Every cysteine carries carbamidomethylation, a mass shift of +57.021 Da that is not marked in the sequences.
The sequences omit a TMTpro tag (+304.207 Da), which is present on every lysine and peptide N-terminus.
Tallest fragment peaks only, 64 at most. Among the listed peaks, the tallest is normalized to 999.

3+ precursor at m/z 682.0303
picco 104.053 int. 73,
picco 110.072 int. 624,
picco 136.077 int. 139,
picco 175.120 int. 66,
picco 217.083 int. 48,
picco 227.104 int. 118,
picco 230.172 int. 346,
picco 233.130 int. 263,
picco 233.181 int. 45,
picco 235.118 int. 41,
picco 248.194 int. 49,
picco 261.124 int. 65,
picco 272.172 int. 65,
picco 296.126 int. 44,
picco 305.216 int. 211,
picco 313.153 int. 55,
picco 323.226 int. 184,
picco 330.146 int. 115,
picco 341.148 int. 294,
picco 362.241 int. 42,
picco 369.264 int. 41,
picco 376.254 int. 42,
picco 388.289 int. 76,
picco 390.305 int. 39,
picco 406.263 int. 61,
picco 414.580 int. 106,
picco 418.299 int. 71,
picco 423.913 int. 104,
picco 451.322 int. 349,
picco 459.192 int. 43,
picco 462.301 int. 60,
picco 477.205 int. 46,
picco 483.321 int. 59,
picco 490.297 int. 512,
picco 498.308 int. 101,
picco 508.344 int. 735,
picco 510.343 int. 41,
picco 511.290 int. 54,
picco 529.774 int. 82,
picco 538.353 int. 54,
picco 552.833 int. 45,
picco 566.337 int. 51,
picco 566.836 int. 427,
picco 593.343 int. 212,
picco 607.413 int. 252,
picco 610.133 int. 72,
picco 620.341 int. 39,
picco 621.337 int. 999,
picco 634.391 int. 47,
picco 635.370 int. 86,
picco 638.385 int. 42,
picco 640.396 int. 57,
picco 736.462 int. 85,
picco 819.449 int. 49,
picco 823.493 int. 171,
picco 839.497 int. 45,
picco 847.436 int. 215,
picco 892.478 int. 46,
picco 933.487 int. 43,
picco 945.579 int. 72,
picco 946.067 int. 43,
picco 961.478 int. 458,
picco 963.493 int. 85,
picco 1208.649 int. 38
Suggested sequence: GQMPENPYSEVGK 0.99
Molecular formula: C77[13C]14H144N18[15N]4O28S
Precursor error: +4.8 ppm
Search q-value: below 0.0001
Protein: SH3 and multiple ankyrin repeat domains protein 2 (Shank2, Q80Z38)
Location: 608-620
Peak labels:
621.337 b3
508.344 y2
490.297 b2
961.478 b6
451.322 y1
341.148 internal PEN
233.130 internal PY-CO
607.413 y3
847.436 b5
593.343 a3
305.216 whole tag
823.493 y5
136.077 imm. Y
227.104 internal PE
736.462 y4
104.053 imm. M
261.124 internal PY
462.301 a2
217.083 internal SE
933.487 a6
362.241 b1

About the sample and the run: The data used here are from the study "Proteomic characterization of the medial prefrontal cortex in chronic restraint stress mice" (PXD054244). Sample from Mus musculus. Proteins were digested with trypsin. Spectrometer: Orbitrap Fusion Lumos.